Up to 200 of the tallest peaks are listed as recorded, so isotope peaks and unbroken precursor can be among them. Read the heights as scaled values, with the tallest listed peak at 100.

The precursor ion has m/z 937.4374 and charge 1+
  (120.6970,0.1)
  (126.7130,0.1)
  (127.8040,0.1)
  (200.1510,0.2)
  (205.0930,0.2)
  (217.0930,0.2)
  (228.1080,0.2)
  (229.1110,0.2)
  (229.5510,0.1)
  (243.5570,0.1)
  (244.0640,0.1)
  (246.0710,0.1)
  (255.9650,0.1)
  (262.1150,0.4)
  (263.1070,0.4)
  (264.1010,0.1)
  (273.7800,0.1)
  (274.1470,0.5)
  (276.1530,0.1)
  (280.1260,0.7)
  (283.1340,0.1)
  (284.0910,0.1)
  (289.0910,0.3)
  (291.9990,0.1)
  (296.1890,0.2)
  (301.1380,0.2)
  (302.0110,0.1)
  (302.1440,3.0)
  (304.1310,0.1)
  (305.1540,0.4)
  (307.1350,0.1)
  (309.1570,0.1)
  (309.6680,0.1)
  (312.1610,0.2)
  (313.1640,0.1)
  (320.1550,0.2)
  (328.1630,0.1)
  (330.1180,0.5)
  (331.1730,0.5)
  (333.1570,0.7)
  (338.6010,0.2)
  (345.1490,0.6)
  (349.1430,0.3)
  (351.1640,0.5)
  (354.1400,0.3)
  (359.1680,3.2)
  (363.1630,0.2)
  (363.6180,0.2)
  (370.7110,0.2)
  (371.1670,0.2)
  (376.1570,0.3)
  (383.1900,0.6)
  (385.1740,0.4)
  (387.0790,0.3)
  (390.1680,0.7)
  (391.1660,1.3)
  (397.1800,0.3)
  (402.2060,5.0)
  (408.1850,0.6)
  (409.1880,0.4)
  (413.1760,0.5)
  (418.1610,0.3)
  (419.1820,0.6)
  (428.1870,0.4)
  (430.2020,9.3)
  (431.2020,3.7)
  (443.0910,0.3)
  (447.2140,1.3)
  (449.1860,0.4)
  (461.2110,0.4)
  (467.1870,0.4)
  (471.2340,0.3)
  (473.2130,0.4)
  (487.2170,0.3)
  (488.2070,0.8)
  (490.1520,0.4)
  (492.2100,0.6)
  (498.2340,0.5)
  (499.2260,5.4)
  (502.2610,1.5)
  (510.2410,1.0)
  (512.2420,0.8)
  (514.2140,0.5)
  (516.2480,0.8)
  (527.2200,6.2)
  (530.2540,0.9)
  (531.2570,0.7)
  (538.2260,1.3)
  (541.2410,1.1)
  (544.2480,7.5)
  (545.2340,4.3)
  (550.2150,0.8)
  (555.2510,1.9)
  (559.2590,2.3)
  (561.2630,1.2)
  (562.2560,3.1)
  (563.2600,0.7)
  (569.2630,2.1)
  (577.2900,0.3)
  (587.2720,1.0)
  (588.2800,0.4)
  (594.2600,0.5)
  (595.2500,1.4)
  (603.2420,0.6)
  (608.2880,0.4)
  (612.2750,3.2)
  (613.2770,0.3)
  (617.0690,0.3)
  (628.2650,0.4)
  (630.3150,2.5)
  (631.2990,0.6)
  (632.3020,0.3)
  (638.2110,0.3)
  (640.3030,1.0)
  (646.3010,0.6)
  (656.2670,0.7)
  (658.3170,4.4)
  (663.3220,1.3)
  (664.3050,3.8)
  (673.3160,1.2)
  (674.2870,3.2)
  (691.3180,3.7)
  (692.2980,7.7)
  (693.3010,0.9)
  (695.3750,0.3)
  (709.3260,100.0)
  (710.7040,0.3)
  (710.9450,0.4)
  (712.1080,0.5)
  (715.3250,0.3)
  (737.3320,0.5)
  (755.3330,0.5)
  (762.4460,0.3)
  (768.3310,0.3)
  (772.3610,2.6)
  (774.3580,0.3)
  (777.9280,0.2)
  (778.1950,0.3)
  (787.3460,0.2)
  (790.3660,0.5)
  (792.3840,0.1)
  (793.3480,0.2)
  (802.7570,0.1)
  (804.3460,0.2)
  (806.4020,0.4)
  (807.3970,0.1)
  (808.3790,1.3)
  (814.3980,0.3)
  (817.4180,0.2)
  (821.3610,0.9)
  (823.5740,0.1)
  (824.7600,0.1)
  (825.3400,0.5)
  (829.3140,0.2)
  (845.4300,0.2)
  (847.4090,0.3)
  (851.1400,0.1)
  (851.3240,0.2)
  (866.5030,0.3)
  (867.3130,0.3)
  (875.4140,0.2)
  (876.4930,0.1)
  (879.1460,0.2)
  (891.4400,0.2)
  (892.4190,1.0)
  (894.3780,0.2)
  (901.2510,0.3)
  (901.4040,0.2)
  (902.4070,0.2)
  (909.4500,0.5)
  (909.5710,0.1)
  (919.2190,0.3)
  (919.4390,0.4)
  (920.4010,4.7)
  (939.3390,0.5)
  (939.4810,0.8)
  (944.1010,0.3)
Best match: EVPGFGANF [99%]
Modified residues: none; Calculated monoisotopic mass: 936.4341 Da; Backbone bonds with an ion: 8 of 8; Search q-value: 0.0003; Source protein: Chromodomain-helicase-DNA-binding protein 6 (CHD6, Q8TD26); Taxon: Homo sapiens; Observed mass: 936.430 Da
Explained peaks:
* 280.1260 = y2
* 351.1640 = y3
* 408.1850 = y4
* 555.2510 = y5
* 612.2750 = y6
* 709.3260 = y7
* 808.3790 = y8
* 383.1900 = b4
* 530.2540 = b5
* 587.2720 = b6
* 658.3170 = b7
* 772.3610 = b8
* 262.1150 = y2-H2O
* 333.1570 = y3-H2O
* 391.1660 = y4-NH3
* 538.2260 = y5-NH3
* 595.2500 = y6-NH3
* 692.2980 = y7-NH3
* 512.2420 = b5-H2O
* 569.2630 = b6-H2O
* 640.3030 = b7-H2O
* 755.3330 = b8-NH3
* 502.2610 = a5
* 630.3150 = a7
* 919.4390 = precursor-H2O
* 920.4010 = precursor-NH3
* 205.0930 = int GF
* 302.1440 = int PGF
* 359.1680 = int PGFG
* 430.2020 = int PGFGA
* 544.2480 = int PGFGAN
* 431.2020 = int PGFGA M+1
* 588.2800 = b6 M+1
* 613.2770 = y6 M+1
* 693.3010 = y7-NH3 M+1

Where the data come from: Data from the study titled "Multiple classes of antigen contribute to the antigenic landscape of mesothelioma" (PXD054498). Sample species: Homo sapiens. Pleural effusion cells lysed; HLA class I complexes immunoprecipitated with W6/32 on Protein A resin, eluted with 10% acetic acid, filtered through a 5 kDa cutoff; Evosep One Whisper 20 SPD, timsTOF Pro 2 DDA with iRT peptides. Protease treatment was omitted before the peptides were measured. Measurements were performed with Bruker Daltonics timsTOF series as the instrument.